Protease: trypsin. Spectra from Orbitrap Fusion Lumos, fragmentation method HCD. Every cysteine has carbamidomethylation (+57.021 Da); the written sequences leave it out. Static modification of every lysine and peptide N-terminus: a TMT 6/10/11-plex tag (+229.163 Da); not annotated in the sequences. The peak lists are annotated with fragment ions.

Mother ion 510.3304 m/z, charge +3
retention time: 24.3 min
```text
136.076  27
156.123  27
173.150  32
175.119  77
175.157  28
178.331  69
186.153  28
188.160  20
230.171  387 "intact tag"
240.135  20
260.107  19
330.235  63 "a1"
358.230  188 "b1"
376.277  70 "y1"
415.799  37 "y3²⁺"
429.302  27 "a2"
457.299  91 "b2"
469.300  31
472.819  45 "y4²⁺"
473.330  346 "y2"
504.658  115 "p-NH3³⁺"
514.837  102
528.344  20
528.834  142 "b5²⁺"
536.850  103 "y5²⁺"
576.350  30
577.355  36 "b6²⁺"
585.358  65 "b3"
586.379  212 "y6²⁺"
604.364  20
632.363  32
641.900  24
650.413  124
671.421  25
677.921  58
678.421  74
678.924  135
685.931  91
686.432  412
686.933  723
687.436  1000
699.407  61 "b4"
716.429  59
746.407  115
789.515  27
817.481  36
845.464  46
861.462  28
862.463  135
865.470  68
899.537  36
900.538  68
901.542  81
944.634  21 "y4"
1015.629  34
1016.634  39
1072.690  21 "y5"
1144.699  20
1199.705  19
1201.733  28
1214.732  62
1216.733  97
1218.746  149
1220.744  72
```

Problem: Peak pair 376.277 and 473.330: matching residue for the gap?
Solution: For a gap of 97.053, the match is proline (P), with residue mass 97.053.

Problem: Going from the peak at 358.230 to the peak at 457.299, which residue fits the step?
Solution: A difference of 99.069 is observed; it matches valine (V), residue mass 99.068.

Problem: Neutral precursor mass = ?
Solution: 1527.969 Da, found by subtracting 1.00728 from the m/z and multiplying the difference by 3.

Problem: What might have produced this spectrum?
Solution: QVQNKPK (confident, 99%)

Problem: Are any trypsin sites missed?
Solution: None present.

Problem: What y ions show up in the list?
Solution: y1, y2, y3, y4, y5 and y6.